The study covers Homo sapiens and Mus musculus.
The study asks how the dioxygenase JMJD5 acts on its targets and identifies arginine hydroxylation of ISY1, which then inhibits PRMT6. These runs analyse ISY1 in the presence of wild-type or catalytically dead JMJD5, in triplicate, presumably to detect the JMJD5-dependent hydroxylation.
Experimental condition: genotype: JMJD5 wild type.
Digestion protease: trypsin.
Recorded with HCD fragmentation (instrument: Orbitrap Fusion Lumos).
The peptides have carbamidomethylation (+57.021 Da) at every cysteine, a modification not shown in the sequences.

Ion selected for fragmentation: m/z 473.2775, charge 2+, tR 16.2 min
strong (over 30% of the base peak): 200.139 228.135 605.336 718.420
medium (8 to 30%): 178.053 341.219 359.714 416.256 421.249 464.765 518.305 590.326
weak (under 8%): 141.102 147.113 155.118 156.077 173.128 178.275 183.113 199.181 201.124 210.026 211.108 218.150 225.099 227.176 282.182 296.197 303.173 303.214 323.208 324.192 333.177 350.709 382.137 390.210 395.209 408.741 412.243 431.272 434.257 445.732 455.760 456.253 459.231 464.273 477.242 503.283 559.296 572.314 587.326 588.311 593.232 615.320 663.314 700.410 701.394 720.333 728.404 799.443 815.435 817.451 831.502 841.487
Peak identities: 147.113 (y1), 173.128 (internal LS-CO), 183.113 (internal LS-H2O), 199.181 (internal LL-CO), 200.139 (a2), 201.124 (internal LS), 211.108 (b2-NH3), 227.176 (internal LL), 228.135 (b2), 303.173 (y5++), 303.214 (y2), 323.208 (b3-H2O), 324.192 (b3-NH3), 341.219 (b3), 350.709 (y6-H2O++), 359.714 (y6++), 416.256 (y7++), 431.272 (y3), 459.231 (internal SSQR), 464.273 (prec-H2O++), 464.765 (prec-NH3++), 518.305 (y4), 587.326 (y5-H2O), 588.311 (y5-NH3), 605.336 (y5), 700.410 (y6-H2O), 701.394 (y6-NH3), 718.420 (y6), 799.443 (b7), 831.502 (y7)
What it could be:
#1 NLLSSQRK - 0.99
Elemental formula: C39H72N14O13
Calculated monoisotopic mass: 944.5403 Da
Bond coverage: 7 of 7
Source protein: Ubiquitin carboxyl-terminal hydrolase 53 (USP53, Q70EK8)
Location: 457-464
Measured neutral mass: 944.540 Da